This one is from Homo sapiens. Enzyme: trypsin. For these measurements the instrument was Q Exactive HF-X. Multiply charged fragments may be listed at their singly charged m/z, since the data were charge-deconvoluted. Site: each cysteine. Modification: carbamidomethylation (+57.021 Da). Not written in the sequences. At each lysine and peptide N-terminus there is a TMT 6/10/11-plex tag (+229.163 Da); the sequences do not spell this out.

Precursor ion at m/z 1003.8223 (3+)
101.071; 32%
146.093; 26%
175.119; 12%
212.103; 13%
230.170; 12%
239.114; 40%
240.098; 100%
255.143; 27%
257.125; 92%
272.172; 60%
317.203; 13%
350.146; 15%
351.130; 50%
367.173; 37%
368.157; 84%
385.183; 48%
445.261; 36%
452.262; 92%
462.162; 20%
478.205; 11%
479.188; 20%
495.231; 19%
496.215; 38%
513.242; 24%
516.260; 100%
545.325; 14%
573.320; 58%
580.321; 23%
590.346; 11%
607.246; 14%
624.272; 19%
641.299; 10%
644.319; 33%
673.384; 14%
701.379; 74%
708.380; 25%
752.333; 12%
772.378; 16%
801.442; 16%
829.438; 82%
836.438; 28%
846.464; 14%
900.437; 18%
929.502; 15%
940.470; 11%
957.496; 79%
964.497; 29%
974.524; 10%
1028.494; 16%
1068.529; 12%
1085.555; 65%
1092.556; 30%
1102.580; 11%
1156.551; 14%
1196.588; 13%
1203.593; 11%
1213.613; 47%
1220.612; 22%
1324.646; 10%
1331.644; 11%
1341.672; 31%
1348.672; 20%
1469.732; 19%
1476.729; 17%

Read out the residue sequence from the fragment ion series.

For the precursor at m/z 1003.8223 in charge state 3+, the neutral mass is 3008.445 Da.

With water plus a proton (19.018) as the starting point, the y ladder from the C-terminus reads:
y1 175.119: +156.101 = R
y2 272.172: +97.053 = P
y4 516.260: +244.088 = a gap that fits D + E, or M(+15.99) + P (order open)
y5 644.319: +128.059 = Q
y6 772.378: +128.059 = Q
y7 900.437: +128.059 = Q
y8 1028.494: +128.057 = Q
y9 1156.551: +128.057 = Q
Last y -> MH+ (whole peptide): 1852.90 = an open gap

Here is the b series, read from the N-terminus and starting from a proton (1.007):
b1 317.203: +316.196 = S with the terminal +229.16
b2 445.261: +128.058 = Q
b3 573.320: +128.059 = Q
b4 701.379: +128.059 = Q
b5 829.438: +128.059 = Q
b6 957.496: +128.058 = Q
b7 1085.555: +128.059 = Q
b8 1213.613: +128.058 = Q
b9 1341.672: +128.059 = Q
b10 1469.732: +128.060 = Q

Given the precursor mass, the b ion at 1469.732 and the y ion at 1156.551 break bonds that are 384.18 apart: an open gap

Partial sequence: SQQQQQQQQQ(384.18 Da)QQQQQ(244.088 Da)PR.

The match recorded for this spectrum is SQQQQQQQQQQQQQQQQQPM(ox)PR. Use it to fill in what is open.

Gap 384.18 -> QQQ (384.176)
Gap 244.088 -> PM(ox) (244.088)
Whole peptide: calculated 3008.443 Da, measured 3008.445.

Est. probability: 99%
Peak labels: 175.12 (y1) | 272.17 (y2) | 516.26 (y4) | 644.32 (y5) | 772.38 (y6) | 900.44 (y7) | 1028.49 (y8) | 1156.55 (y9) | 317.20 (b1) | 445.26 (b2) | 573.32 (b3) | 701.38 (b4) | 829.44 (b5) | 957.50 (b6) | 1085.56 (b7) | 1213.61 (b8) | 1341.67 (b9) | 1469.73 (b10) | 255.14 (y2-NH3) | 452.26 (y4-CH4SO) | 580.32 (y5-CH4SO) | 708.38 (y6-CH4SO) | 836.44 (y7-CH4SO) | 964.50 (y8-CH4SO) | 1092.56 (y9-CH4SO) | 1220.61 (y10-CH4SO) | 1348.67 (y11-CH4SO) | 1476.73 (y12-CH4SO) | 940.47 (b6-NH3) | 1068.53 (b7-NH3) | 1196.59 (b8-NH3) | 1324.65 (b9-NH3) | 545.33 (a3) | 673.38 (a4) | 801.44 (a5) | 929.50 (a6) | 257.13 (internal QQ) | 385.18 (internal QQQ) | 513.24 (internal QQQQ) | 101.07 (imm. Q) | 230.17 (tag ion)